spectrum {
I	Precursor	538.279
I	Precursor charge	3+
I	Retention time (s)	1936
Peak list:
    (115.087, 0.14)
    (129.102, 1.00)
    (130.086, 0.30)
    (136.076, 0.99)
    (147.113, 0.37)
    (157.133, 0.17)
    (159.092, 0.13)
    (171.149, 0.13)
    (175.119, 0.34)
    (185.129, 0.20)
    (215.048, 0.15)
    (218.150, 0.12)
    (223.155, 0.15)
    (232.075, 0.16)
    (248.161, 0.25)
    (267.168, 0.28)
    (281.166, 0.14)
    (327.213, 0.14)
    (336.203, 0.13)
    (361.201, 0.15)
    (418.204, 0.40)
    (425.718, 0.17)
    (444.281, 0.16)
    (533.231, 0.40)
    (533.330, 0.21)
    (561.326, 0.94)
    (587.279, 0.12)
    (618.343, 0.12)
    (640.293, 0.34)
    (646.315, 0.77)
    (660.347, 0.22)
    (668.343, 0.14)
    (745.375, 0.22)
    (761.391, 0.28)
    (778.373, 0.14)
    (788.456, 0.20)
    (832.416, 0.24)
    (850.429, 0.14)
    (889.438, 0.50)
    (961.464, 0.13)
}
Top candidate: VARPHYGSVLDNER 99%
Mods: none; Bonds covered: 8 of 13; Protein match: Ras GTPase-activating-like protein IQGAP1 (IQGAP1, P46940); Location: 12-25; Species: Homo sapiens; Observed mass: 1611.815 Da; Residues whose order the peaks leave open: V1-R3, P4-H5, S8-V9, N12-E13
Annotation:
- imm(Y), 136.076
- b5, 561.326
- y5, 646.315
- y8, 889.438
- y4, 533.231
- y3, 418.204
- y1, 175.119
- y7, 832.416
- a5, 533.330
- b8-18^2+, 425.718
- b5^2+, 281.166
- b8-18, 850.429
- b3, 327.213

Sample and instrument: The sample was taken from Homo sapiens. Conditions of this sample: material: colon mucosa biopsy; clinical group: rheumatoid arthritis, gastrointestinal healthy; method: label-free LC-MS/MS, Q Exactive Plus, positive DDA. MS2 fragmentation method: HCD.